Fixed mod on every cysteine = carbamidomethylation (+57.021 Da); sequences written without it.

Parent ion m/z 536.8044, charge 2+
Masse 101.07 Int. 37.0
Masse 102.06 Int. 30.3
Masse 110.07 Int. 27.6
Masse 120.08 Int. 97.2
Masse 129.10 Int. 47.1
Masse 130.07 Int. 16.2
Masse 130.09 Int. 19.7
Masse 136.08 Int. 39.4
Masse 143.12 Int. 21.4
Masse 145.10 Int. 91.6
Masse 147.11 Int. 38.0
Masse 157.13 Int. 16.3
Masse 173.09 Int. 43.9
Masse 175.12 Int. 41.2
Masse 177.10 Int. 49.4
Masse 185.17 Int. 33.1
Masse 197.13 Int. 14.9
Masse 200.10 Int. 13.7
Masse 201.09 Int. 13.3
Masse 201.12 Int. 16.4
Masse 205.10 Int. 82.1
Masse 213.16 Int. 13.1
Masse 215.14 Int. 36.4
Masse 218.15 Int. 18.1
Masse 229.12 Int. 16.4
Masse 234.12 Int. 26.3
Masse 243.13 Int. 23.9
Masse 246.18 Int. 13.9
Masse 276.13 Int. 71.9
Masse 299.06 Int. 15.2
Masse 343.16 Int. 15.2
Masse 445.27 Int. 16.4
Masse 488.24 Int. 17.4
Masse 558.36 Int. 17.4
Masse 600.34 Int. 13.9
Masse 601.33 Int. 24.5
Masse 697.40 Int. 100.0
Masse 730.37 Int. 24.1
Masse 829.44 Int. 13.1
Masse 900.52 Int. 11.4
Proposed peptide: TANDLLAQVK (confidence 99%)
Elemental formula: C46H81N13O16; Precursor error: +1.7 ppm; Intensity explained: 26%; Bond coverage: 5 of 9; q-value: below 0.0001; Species: Bordetella bronchiseptica; Observed mass: 1071.594 Da
Peak labels: 101.07 -> imm Q | 129.10 -> y1-H2O | 130.09 -> y1-NH3 | 145.10 -> a2 | 147.11 -> y1 | 173.09 -> b2 | 246.18 -> y2 | 445.27 -> y4 | 558.36 -> y5 | 900.52 -> y8

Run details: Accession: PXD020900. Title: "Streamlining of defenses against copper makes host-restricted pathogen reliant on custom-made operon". Sample from Bordetella bronchiseptica. The study examines how Bordetella species cope with copper excess. Bacteria grown in Stainer-Scholte medium with or without 2 mM CuSO4 were analysed by shotgun proteomics of soluble and insoluble fractions to find copper-induced proteins. Recorded for this sample: material: cells; medium: Stainer-Scholte medium. The digesting enzyme was trypsin. These spectra were measured on Q Exactive.